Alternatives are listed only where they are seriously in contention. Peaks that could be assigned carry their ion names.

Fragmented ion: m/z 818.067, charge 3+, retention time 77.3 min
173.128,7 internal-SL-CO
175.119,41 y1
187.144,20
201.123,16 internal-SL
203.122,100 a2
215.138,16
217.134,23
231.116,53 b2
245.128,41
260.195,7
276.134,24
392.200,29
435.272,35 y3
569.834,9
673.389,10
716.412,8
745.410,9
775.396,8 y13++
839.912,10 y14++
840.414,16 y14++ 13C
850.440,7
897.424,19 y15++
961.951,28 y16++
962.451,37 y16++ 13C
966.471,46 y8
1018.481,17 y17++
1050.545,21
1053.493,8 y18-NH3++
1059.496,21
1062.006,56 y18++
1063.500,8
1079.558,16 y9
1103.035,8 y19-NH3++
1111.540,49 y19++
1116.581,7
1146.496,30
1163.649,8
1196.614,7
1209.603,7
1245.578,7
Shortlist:
#1 MVVSLEDEANRELPTSMDLFR: almost certain, 99%
Calculated mass: 2451.1774 Da
Bonds covered: 11 of 20

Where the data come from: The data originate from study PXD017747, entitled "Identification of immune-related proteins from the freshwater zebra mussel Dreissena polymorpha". Taxon: Dreissena polymorpha. The proteins underwent trypsin digestion. Instrument of acquisition: Q Exactive HF.